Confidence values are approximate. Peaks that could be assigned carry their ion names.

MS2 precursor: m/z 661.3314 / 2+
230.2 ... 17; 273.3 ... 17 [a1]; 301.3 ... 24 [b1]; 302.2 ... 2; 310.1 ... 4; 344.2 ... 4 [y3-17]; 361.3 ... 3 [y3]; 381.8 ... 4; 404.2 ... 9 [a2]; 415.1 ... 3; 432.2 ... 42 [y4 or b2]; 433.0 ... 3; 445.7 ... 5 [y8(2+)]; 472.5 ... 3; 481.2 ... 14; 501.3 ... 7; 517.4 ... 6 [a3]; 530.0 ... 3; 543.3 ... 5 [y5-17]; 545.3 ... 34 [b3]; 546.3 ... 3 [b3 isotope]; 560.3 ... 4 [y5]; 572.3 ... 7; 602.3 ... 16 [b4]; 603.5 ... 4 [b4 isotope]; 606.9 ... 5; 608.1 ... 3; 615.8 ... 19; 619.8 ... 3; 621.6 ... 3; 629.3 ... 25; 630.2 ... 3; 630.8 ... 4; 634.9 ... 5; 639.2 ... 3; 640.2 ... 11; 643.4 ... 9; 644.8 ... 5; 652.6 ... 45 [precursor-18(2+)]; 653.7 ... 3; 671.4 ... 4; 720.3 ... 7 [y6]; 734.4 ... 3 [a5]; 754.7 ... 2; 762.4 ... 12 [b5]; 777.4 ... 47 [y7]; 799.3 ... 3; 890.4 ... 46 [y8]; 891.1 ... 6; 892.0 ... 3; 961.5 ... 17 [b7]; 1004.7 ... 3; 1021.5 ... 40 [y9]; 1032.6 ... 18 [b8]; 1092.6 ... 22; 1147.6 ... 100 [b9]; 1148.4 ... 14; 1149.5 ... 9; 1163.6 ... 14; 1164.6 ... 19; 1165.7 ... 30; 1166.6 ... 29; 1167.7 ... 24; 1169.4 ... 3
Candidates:
- (+229.16)-AMLGC(+57.02)QAADR, almost certain, 99%
Modified residues: a TMT 6/10/11-plex tag on the N-terminus and carbamidomethylation on C5
Calculated monoisotopic mass: 1320.6481 Da
Precursor error: +0.1 ppm
Share of listed intensity explained: 59%
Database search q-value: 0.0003
Protein match: Lupus brain antigen (PAPYR_366, A0ABQ8UXD1)
Protein positions: 2168-2177
Taxon: Paratrimastix pyriformis
Residues the ladder does not order: Q6-A7

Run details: Sampled organism(s): Paratrimastix pyriformis. Experimental condition: material: cells; tmt channels: differential centrifugation subcellular fractions (LOPIT). The digest was prepared with trypsin. Setup: Orbitrap Fusion, CID. MS2 resolution: low (0.5 m/z tolerance).